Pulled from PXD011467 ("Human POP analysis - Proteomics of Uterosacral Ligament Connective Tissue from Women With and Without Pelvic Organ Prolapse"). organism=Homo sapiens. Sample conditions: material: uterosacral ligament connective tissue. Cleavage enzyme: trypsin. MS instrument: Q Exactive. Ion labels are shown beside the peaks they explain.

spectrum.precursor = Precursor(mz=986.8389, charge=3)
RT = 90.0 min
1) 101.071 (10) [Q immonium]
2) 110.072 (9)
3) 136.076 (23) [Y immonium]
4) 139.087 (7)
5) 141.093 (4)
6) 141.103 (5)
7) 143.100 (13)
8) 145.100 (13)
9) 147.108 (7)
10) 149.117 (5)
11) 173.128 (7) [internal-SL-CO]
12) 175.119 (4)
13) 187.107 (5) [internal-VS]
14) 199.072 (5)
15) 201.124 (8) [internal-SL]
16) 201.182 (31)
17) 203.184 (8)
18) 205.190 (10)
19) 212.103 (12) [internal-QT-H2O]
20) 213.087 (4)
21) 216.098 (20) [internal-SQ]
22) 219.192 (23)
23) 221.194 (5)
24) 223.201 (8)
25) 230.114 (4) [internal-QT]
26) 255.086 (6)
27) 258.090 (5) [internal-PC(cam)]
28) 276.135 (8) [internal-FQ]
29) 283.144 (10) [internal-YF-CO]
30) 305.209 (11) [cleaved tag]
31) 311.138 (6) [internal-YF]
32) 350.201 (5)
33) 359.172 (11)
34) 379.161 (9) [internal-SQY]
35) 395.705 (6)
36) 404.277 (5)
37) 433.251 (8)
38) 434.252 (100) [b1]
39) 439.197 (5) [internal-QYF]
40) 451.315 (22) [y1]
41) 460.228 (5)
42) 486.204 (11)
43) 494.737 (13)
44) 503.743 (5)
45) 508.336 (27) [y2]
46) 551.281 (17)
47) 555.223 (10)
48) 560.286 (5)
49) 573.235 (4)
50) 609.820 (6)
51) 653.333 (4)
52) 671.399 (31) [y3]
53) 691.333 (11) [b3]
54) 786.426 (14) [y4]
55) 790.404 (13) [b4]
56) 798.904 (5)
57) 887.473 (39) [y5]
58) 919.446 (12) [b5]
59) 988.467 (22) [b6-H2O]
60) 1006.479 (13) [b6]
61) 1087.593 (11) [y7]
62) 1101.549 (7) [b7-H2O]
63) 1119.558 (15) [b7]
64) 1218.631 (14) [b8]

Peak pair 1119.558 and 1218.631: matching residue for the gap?
The residue mass of valine (V) is 99.068, which matches the gap of 99.073.

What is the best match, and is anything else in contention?
(itraq8)-EPC(cam)VESLVSQYFQTVTDYGK(itraq8), 0.99